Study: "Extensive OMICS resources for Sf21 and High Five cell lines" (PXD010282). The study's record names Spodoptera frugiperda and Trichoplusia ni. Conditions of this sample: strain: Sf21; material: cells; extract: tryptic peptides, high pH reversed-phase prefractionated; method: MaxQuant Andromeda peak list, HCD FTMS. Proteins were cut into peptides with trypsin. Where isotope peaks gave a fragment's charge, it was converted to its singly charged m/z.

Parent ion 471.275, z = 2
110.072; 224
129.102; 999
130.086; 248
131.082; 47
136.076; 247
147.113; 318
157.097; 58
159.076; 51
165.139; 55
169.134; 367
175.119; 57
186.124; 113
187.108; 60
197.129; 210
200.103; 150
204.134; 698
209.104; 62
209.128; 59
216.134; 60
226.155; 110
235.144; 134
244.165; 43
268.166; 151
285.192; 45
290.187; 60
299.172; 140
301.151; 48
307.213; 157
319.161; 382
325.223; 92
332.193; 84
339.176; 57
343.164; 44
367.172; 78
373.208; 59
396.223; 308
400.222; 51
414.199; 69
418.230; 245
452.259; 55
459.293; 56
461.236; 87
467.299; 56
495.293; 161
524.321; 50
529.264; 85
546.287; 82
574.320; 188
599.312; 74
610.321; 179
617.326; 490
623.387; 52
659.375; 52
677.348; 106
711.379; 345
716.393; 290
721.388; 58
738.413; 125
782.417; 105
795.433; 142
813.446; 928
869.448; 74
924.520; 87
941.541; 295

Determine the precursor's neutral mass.
From (m/z − 1.00728) × 2 we get 940.535 Da.

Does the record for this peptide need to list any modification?
Yes. Present: deamidation on N7.

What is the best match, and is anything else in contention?
KPVAQVN(deam)GK (confidence 99%)

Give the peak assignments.
mz,ion
129.102,y1-18
130.086,y1-17
147.113,y1
169.134,internal-PV-28
186.124,y2-18
187.108,y2-17
197.129,internal-PV
200.103,internal-AQ
204.134,y2
209.128,b2-17
226.155,b2
268.166,internal-PVA
299.172,internal-VAQ
301.151,y3-18
307.213,b3-18
319.161,y3
325.223,b3
343.164,internal-QVN(deam)
396.223,internal-PVAQ
400.222,y4-18
414.199,internal-AQVN(deam)
418.230,y4
495.293,internal-PVAQV
524.321,b5
529.264,y5-17
546.287,y5
610.321,internal-PVAQVN(deam)
617.326,y6
623.387,b6
716.393,y7
721.388,b7-17
738.413,b7
795.433,b8
813.446,y8
941.541,prec

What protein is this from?
SFRICE_012360 (SFRICE_012360, A0A2H1V2R7, Spodoptera frugiperda), residues 79 to 87 (shared; other genes: 1).

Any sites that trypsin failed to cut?
Zero.